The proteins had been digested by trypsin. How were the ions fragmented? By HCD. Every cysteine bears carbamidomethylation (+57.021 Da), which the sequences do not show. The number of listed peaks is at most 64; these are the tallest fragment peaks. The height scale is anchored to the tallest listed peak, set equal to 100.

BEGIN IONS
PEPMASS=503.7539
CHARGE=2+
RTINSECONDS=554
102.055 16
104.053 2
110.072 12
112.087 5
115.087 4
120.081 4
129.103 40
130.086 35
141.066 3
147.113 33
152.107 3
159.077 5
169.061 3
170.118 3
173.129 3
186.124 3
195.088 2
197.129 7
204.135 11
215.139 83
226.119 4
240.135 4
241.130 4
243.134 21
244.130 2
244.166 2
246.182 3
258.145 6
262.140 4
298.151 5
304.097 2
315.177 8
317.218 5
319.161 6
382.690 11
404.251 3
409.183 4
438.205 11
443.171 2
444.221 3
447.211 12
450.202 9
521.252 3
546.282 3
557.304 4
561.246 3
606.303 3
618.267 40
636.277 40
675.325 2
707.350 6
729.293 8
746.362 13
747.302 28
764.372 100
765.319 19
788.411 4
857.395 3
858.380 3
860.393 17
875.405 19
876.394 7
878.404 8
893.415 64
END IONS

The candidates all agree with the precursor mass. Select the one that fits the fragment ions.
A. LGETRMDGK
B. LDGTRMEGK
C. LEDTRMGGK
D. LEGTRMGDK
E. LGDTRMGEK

D, peptide LEGTRMGDK. The matched b and y ions number 10 for A, 5 for B, 9 for C, 13 for D and 4 for E.

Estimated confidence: high, 99%
Labelled peaks: y7 (764.372), a2 (215.139), y8 (893.415), y1-H2O (129.103), y1-NH3 (130.086), y1 (147.113), b2 (243.134), y8-H2O (875.405), b8 (860.393), imm E (102.055), y7-H2O (746.362), y8^2 (447.211), y7^2 (382.690), y8-H2O^2 (438.205), y4 (450.202), internal GTR (315.177), y8-NH3 (876.394), y3 (319.161), y6 (707.350), imm R-NH3 (112.087), internal GT (159.077), y2 (262.140), b5 (557.304), y5 (606.303), internal GT-H2O (141.066), internal EGTR (444.221), y2-H2O (244.130), internal MGD (304.097), imm M (104.053)